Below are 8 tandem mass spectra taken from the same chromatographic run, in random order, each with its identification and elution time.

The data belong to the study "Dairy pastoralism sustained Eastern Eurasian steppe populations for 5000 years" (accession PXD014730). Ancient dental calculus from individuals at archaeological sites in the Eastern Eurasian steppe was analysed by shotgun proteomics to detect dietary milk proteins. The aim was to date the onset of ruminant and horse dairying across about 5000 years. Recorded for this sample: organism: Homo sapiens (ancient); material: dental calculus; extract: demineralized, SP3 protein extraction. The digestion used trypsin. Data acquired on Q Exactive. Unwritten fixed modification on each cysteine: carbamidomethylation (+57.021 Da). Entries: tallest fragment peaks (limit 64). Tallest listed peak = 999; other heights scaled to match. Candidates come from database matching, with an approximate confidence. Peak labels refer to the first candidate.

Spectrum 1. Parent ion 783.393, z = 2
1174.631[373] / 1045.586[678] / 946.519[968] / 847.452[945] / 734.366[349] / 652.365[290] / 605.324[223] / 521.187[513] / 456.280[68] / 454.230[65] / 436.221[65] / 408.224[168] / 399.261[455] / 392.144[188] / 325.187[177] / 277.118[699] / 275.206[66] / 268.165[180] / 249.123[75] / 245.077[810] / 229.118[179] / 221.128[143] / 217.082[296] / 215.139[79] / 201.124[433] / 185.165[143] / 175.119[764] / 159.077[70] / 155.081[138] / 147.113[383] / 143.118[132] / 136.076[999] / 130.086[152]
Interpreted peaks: 147.113 -> y1 | 275.206 -> y2 | 605.324 -> y6 | 734.366 -> y7 | 847.452 -> y8 | 946.519 -> y9 | 1045.586 -> y10 | 1174.631 -> y11 | 245.077 -> b2 | 392.144 -> b3 | 521.187 -> b4 | 130.086 -> y1-NH3 | 217.082 -> a2 | 159.077 -> internal SA | 201.124 -> internal EV-CO | 229.118 -> internal EV | 249.123 -> internal EF-CO | 277.118 -> internal EF
Suggested sequence: DEFEVVLESAGDKK 99%
Eluted at 63.2 min

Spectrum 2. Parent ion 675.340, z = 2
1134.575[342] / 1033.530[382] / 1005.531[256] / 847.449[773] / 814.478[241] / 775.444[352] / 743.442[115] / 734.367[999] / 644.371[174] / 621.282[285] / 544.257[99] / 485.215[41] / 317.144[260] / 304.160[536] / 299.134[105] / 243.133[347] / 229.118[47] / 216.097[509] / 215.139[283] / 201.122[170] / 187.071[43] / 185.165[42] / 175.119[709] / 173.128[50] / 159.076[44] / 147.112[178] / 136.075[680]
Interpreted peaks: 175.119 -> y1 | 304.160 -> y2 | 621.282 -> y5 | 734.367 -> y6 | 847.449 -> y7 | 1033.530 -> y8 | 1134.575 -> y9 | 216.097 -> b2 | 317.144 -> b3 | 299.134 -> b3-H2O | 485.215 -> b4-H2O | 215.139 -> internal LT
Suggested sequence: TNTWILTTDER 99%
Eluted at 59.9 min

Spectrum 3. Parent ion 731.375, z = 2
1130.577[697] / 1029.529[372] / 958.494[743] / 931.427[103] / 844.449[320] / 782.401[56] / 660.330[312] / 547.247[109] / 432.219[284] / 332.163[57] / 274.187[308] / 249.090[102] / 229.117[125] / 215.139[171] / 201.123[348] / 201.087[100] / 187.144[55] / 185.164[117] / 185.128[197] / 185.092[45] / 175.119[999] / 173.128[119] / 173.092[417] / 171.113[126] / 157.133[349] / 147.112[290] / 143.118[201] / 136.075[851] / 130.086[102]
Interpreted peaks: 175.119 -> y1 | 432.219 -> y4 | 547.247 -> y5 | 660.330 -> y6 | 844.449 -> y8 | 958.494 -> y9 | 1029.529 -> y10 | 1130.577 -> y11 | 185.128 -> b2 | 332.163 -> b3 | 157.133 -> a2 | 173.092 -> internal TA | 201.123 -> internal LD-CO | 229.117 -> internal LD | 249.090 -> internal M[Oxidation]T
Suggested sequence: AIM[Oxidation]TANLALDAADR 99%
Eluted at 54.9 min

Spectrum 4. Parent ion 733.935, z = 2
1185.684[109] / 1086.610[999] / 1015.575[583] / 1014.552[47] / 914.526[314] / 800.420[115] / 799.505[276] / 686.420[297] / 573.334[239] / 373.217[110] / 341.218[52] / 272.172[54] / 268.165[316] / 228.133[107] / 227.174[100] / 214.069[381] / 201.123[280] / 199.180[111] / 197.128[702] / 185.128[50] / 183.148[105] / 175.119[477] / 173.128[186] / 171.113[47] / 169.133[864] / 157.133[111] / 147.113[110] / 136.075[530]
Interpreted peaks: 175.119 -> y1 | 272.172 -> y2 | 373.217 -> y3 | 573.334 -> y5 | 686.420 -> y6 | 799.505 -> y7 | 914.526 -> y8 | 1015.575 -> y9 | 1086.610 -> y10 | 1185.684 -> y11 | 185.128 -> b2 | 157.133 -> a2 | 169.133 -> internal PV-CO | 171.113 -> internal VA | 173.128 -> internal TV-CO | 197.128 -> internal PV | 199.180 -> internal LL-CO | 201.123 -> internal TV | 227.174 -> internal LL | 268.165 -> internal APV
Suggested sequence: LAPVATDLLTVTPR 99%
Eluted at 77.7 min

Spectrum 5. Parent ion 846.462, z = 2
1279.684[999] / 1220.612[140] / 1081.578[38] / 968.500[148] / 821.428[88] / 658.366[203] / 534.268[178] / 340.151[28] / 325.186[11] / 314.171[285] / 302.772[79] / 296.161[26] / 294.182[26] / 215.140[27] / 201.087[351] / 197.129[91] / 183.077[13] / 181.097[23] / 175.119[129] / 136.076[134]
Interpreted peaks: 175.119 -> y1 | 658.366 -> y6 | 821.428 -> y7 | 968.500 -> y8 | 1081.578 -> y9 | 1279.684 -> y11 | 201.087 -> b2 | 314.171 -> b3 | 183.077 -> b2-H2O | 296.161 -> b3-H2O | 197.129 -> internal VP | 215.140 -> internal TL | 136.076 -> imm. Y
Suggested sequence: EALVPTLFYPFAAPR 99%
Eluted at 102.6 min

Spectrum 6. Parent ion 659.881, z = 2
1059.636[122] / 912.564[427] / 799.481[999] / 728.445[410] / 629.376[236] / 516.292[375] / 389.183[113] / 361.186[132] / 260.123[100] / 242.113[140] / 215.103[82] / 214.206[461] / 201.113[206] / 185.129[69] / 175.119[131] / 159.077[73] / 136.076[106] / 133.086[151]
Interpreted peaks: 175.119 -> y1 | 516.292 -> y4 | 629.376 -> y5 | 728.445 -> y6 | 799.481 -> y7 | 912.564 -> y8 | 1059.636 -> y9 | 159.077 -> b2 | 260.123 -> b3 | 242.113 -> b3-H2O | 389.183 -> b4-H2O | 185.129 -> internal LA
Suggested sequence: TGTFLAVLPFPR 99%
Eluted at 91.9 min

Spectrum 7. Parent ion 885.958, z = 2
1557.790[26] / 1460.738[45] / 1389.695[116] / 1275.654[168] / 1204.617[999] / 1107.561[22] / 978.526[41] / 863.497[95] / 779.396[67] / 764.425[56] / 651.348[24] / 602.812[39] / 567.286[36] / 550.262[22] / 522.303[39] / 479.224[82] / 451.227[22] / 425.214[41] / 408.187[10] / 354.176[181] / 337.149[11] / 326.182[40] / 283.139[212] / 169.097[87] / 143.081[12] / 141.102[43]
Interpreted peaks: 522.303 -> y4 | 651.348 -> y5 | 764.425 -> y6 | 863.497 -> y7 | 978.526 -> y8 | 1107.561 -> y9 | 1204.617 -> y10 | 602.812 -> y10^2 | 1275.654 -> y11 | 1389.695 -> y12 | 1460.738 -> y13 | 1557.790 -> y14 | 779.396 -> y14^2 | 143.081 -> b2 | 567.286 -> b7 | 479.224 -> b6-NH3 | 550.262 -> b7-NH3 | 141.102 -> internal AP-CO | 169.097 -> internal AP | 283.139 -> internal PAN | 354.176 -> internal APAN | 451.227 -> internal PANAP
Suggested sequence: AAAPANAPEDVIEFVTR 99%
Eluted at 84.7 min

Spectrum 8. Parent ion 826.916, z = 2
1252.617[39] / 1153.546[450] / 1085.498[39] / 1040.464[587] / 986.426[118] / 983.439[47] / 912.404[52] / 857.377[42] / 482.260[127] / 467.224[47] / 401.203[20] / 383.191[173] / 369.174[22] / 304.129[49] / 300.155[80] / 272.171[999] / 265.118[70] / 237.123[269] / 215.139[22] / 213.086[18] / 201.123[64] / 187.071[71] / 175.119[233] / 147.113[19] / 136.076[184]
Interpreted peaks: 175.119 -> y1 | 467.224 -> y3 | 912.404 -> y7 | 983.439 -> y8 | 1040.464 -> y9 | 1153.546 -> y10 | 1252.617 -> y11 | 187.071 -> b2 | 300.155 -> b3 | 401.203 -> b4 | 383.191 -> b4-H2O | 482.260 -> b5-H2O | 201.123 -> internal TV | 215.139 -> internal LT | 136.076 -> imm. Y
Suggested sequence: GELTVIGATTQDEYR 90%
Eluted at 56.8 min